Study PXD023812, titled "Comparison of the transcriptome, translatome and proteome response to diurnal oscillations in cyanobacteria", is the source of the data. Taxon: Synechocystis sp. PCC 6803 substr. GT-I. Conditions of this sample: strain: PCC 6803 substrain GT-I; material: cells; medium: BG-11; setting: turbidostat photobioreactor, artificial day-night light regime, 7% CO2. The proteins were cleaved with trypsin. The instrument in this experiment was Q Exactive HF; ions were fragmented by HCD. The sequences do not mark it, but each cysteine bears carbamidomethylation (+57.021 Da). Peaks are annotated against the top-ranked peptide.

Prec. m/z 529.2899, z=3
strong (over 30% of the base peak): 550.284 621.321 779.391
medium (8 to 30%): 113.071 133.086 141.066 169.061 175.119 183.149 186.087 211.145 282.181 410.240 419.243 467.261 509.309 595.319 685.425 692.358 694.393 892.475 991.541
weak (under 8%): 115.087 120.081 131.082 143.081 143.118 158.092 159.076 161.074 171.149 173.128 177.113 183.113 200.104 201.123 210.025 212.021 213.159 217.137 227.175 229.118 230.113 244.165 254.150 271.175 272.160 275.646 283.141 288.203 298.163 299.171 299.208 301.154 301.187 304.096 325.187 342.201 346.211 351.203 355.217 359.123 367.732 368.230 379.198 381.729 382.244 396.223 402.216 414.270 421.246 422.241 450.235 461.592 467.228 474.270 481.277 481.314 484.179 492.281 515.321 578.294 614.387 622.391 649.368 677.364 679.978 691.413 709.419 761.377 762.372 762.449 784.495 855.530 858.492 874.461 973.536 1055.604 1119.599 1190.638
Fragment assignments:
ion	m/z
internal AA-CO	115.087
internal SA-CO	131.082
internal SA-H2O	141.066
internal AA	143.081
a(2)	158.092
internal SA	159.076
b(2)-NH3	169.061
internal LS-CO	173.128
y(1)	175.119
internal LS-H2O	183.113
internal PL-CO	183.149
b(2)	186.087
internal AQ	200.104
internal LS	201.123
internal PL	211.145
internal VL	213.159
internal SAA	230.113
internal LSA-H2O	254.150
y(2)-NH3	271.175
internal LSA	272.160
y(4) 2+	275.646
internal PLA	282.181
b(3)	283.141
y(2)	288.203
internal AQV	299.171
internal NPL	325.187
a(4)	368.230
b(4)-NH3	379.198
b(4)	396.223
y(3)-NH3	402.216
internal PLAQ	410.240
y(3)	419.243
b(5)-NH3	450.235
b(5)	467.261
internal PLAQV	509.309
y(4)	550.284
b(6)-NH3	578.294
b(6)	595.319
y(5)	621.321
internal PLAQVL	622.391
b(7)-NH3	677.364
y(6)	692.358
b(7)	694.393
y(7)-H2O	761.377
y(7)	779.391
y(8)-H2O	874.461
y(8)	892.475
y(9)-H2O	973.536
y(9)	991.541
y(10)	1119.599
y(11)	1190.638
Interpretation: ANPLAQVLSAAMMLR
Reliability: very strong, 99%
Other possibilities: -
Chemical formula: C68H120N20O19S2
Theoretical neutral mass: 1584.8480 Da
Mass error: -0.1 ppm
Matched intensity: 79%
Bond coverage: 13 of 14
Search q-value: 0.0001
Organism: Synechocystis sp.
Neutral mass: 1584.848 Da
Order not fixed by the main ion series: A1-N2